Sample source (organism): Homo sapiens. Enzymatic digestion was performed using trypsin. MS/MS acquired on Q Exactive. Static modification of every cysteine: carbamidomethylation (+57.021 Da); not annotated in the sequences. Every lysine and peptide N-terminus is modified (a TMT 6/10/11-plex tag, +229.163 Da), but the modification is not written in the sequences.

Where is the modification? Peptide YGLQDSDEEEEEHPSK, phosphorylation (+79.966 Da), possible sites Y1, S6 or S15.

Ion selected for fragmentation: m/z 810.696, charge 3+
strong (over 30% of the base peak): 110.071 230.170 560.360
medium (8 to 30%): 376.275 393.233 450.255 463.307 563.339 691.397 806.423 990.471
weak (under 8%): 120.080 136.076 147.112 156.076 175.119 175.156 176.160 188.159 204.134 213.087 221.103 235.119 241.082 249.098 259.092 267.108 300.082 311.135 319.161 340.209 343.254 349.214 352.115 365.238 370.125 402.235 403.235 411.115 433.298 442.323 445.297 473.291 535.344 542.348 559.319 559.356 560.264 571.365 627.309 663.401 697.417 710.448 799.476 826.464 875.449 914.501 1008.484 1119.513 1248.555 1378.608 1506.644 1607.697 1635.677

The modification must be on S6, not on Y1, to fit b2+ at 450.255, b3+ at 563.339 and b4+ at 691.397. Agreement with y2+ at 463.307, y3+ at 560.360 and y4+ at 697.417 is found for S6 but not for S15. The modification is on S6: YGLQDS(+79.97)DEEEEEHPSK.

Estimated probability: 0.99
Peak labels:
Imm-H 110.071
Imm-Y 136.076
intact tag 230.170
internal HP 235.119
internal EE-H2O 241.082
internal EH-H2O 249.098
internal EE 259.092
internal EH 267.108
y4-H2O++ 340.209
y4++ 349.214
a1+ 365.238
y1+ 376.275
b1+ 393.233
y2-H2O+ 445.297
b2+ 450.255
y2+ 463.307
a3+ 535.344
y3-H2O+ 542.348
y3+ 560.360
b3+ 563.339
a4+ 663.401
b4+ 691.397
y4+ 697.417
b5+ 806.423
y5+ 826.464
b6-H3PO4+ 875.449
b7-H3PO4+ 990.471
b8-H3PO4+ 1119.513
b9-H3PO4+ 1248.555
b11-H3PO4+ 1506.644
b12-H3PO4+ 1635.677